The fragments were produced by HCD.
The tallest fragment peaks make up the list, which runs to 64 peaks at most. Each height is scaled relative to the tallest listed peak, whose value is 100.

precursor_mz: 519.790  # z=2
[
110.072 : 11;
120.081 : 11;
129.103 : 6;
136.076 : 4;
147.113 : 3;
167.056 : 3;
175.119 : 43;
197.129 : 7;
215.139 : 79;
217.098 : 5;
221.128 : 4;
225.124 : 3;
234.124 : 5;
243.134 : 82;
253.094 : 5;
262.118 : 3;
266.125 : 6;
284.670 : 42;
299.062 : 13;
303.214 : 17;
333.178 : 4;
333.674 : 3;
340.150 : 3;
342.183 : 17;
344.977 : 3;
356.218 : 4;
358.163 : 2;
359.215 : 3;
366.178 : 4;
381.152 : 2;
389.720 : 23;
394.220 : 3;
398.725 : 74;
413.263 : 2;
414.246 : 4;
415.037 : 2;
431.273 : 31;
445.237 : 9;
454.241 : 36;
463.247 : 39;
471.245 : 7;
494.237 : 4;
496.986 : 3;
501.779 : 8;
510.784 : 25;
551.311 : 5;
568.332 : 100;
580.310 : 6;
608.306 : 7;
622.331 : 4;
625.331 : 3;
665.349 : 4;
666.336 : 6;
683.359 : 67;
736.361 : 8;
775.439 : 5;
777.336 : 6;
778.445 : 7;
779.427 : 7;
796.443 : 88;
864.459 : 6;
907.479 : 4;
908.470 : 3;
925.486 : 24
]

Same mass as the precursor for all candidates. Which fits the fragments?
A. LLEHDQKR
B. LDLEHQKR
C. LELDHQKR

C. Compare the matched b and y ions: 11 for A, 11 for B and 17 for C.

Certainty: near certain
Peaks accounted for:
ion	m/z
y1	175.119
y2	303.214
y3	431.273
y4	568.332
y4++	284.670
y5	683.359
y5++	342.183
y6	796.443
y6++	398.725
y7	925.486
y7++	463.247
b2	243.134
b3	356.218
b4	471.245
b5	608.306
b6	736.361
b7	864.459
y3-H2O	413.263
y3-NH3	414.246
y4-NH3	551.311
y5-H2O	665.349
y5-NH3	666.336
y5-H2O++	333.178
y5-NH3++	333.674
y6-H2O++	389.720
y7-H2O	907.479
y7-H2O++	454.241
b2-H2O	225.124
a2	215.139
a5	580.310
p-H2O++	510.784
internal DH	253.094
internal HQ	266.125
internal ELD-H2O	340.150
internal ELD	358.163
internal LDH	366.178
internal DHQ	381.152
internal HQK	394.220
internal LDHQ	494.237
Imm-H	110.072